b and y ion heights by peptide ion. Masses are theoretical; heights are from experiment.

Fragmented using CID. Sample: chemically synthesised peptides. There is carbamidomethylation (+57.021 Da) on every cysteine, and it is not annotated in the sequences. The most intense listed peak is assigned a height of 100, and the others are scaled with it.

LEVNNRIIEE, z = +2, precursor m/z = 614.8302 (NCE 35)
1081.600 ... 11 b9,
986.527 ... 22 y8,
952.557 ... 100 b8,
887.458 ... 14 y7,
839.473 ... 35 b7,
773.415 ... 6 y6,
726.389 ... 9 b6,
659.372 ... 4 y5,
570.288 ... 5 b5,
558.288 ... 7 y9(2+),
541.304 ... 73 b9(2+),
503.271 ... 5 y4,
493.767 ... 9 y8(2+),
476.782 ... 8 b8(2+),
456.245 ... 3 b4,
420.240 ... 5 b7(2+),
390.187 ... 12 y3,
387.211 ... 2 y6(2+),
342.202 ... 4 b3,
277.103 ... 20 y2,
243.134 ... 22 b2

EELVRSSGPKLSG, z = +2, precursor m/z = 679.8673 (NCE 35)
1100.642 ... 2 y11,
1083.579 ... 14 b10,
987.558 ... 4 y10,
955.484 ... 3 b9,
888.490 ... 8 y9,
858.432 ... 13 b8,
801.410 ... 10 b7,
732.389 ... 4 y8,
714.378 ... 5 b6,
645.357 ... 3 y7,
642.351 ... 26 b12(2+),
627.346 ... 8 b5,
615.346 ... 20 y12(2+),
598.835 ... 100 b11(2+),
558.325 ... 4 y6,
550.825 ... 10 y11(2+),
542.293 ... 6 b10(2+),
501.303 ... 5 y5,
494.283 ... 2 y10(2+),
471.245 ... 2 b4,
429.719 ... 1 b8(2+),
404.250 ... 2 y4,
372.177 ... 4 b3,
276.155 ... 1 y3,
259.092 ... 3 b2

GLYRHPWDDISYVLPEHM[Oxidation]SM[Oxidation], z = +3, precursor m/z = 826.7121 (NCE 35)
1453.634 ... 1 y12,
1340.638 ... 1 b11,
1338.607 ... 2 y11,
1253.606 ... 2 b10,
1225.523 ... 9 y10,
1157.042 ... 2 b19(2+),
1154.512 ... 1 y18(2+),
1140.522 ... 3 b9,
1138.491 ... 7 y9,
1113.526 ... 3 b18(2+),
1072.980 ... 2 y17(2+),
1040.008 ... 4 b17(2+),
1025.495 ... 1 b8,
994.930 ... 1 y16(2+),
975.427 ... 16 y8,
971.478 ... 5 b16(2+),
926.400 ... 9 y15(2+),
910.468 ... 1 b7,
906.957 ... 3 b15(2+),
877.874 ... 14 y14(2+),
876.359 ... 30 y7,
858.431 ... 100 b14(2+),
801.889 ... 68 b13(2+),
784.834 ... 3 y13(2+),
763.275 ... 73 y6,
752.354 ... 33 b12(2+),
727.321 ... 6 y12(2+),
724.389 ... 3 b6,
670.823 ... 13 b11(2+),
669.807 ... 1 y11(2+),
666.222 ... 4 y5,
627.336 ... 28 b5,
613.265 ... 6 y10(2+),
570.765 ... 15 b9(2+),
569.749 ... 2 y9(2+),
537.180 ... 5 y4,
513.251 ... 6 b8(2+),
490.277 ... 2 b4,
488.217 ... 1 y8(2+),
455.738 ... 2 b7(2+),
438.683 ... 3 y7(2+),
382.141 ... 4 y6(2+)

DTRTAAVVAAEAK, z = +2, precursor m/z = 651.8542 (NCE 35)
1156.596 ... 4 b12,
1086.627 ... 4 y11,
1085.559 ... 8 b11,
956.516 ... 3 b10,
930.525 ... 2 y10,
885.479 ... 2 b9,
814.442 ... 4 b8,
715.373 ... 3 b7,
616.305 ... 2 b6,
594.341 ... 100 y12(2+),
588.335 ... 4 y6,
543.283 ... 2 b11(2+),
489.267 ... 2 y5,
478.762 ... 1 b10(2+),
443.243 ... 2 b9(2+),
418.230 ... 1 y4,
407.725 ... 1 b8(2+),
218.150 ... 2 y2

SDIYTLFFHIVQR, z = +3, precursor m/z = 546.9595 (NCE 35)
776.420 ... 2 y12(2+),
718.906 ... 65 y11(2+),
693.345 ... 3 b6,
662.364 ... 100 y10(2+),
580.832 ... 29 y9(2+),
580.261 ... 2 b5,
562.774 ... 2 b9(2+),
530.309 ... 8 y8(2+),
515.330 ... 2 y4,
479.214 ... 3 b4,
473.767 ... 22 y7(2+),
400.232 ... 3 y6(2+),
326.698 ... 1 y5(2+),
316.150 ... 8 b3,
203.066 ... 5 b2,
175.119 ... 1 y1

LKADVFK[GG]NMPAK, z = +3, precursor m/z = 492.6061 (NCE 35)
949.492 ... 2 y7,
916.525 ... 2 b7,
802.424 ... 16 y6,
681.864 ... 45 y11(2+),
674.387 ... 27 b6,
665.353 ... 22 b11(2+),
629.834 ... 8 b10(2+),
617.816 ... 100 y10(2+),
582.297 ... 21 y9(2+),
581.308 ... 24 b9(2+),
560.286 ... 54 y5,
527.319 ... 26 b5,
524.784 ... 57 y8(2+),
515.788 ... 8 b8(2+),
475.250 ... 58 y7(2+),
458.766 ... 25 b7(2+),
446.243 ... 23 y4,
428.250 ... 29 b4,
401.716 ... 45 y6(2+),
337.697 ... 3 b6(2+),
315.203 ... 61 y3,
313.223 ... 2 b3,
280.647 ... 1 y5(2+),
242.186 ... 14 b2,
218.150 ... 12 y2,
214.629 ... 1 b4(2+),
147.113 ... 5 y1

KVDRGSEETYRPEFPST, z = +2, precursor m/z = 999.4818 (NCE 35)
1499.665 ... 14 y13,
1442.643 ... 3 y12,
1355.611 ... 2 y11,
1321.650 ... 8 b11,
1226.569 ... 19 y10,
1165.548 ... 6 b10,
1097.526 ... 21 y9,
939.953 ... 26 b16(2+),
935.434 ... 24 y16(2+),
901.437 ... 21 b8,
896.437 ... 5 b15(2+),
885.900 ... 5 y15(2+),
847.910 ... 16 b14(2+),
833.415 ... 11 y7,
828.387 ... 100 y14(2+),
774.376 ... 69 b13(2+),
772.395 ... 20 b7,
709.855 ... 5 b12(2+),
678.309 ... 3 y11(2+),
677.314 ... 11 y6,
661.328 ... 17 b11(2+),
643.352 ... 3 b6,
556.320 ... 1 b5,
499.299 ... 8 b4,
451.219 ... 3 y4,
343.198 ... 1 b3,
304.150 ... 2 y3

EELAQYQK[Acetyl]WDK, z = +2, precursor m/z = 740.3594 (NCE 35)
1350.669 ... 2 y10,
1333.606 ... 10 b10,
1221.626 ... 12 y9,
1218.579 ... 9 b9,
1108.542 ... 42 y8,
1037.505 ... 65 y7,
1032.500 ... 15 b8,
909.446 ... 100 y6,
862.394 ... 9 b7,
746.383 ... 18 y5,
734.336 ... 2 b6,
675.838 ... 7 y10(2+),
618.325 ... 29 y4,
611.317 ... 34 y9(2+),
609.793 ... 4 b9(2+),
571.272 ... 11 b5,
554.775 ... 22 y8(2+),
519.256 ... 10 y7(2+),
448.219 ... 30 y3,
443.214 ... 6 b4,
372.177 ... 6 b3,
262.140 ... 10 y2,
259.092 ... 6 b2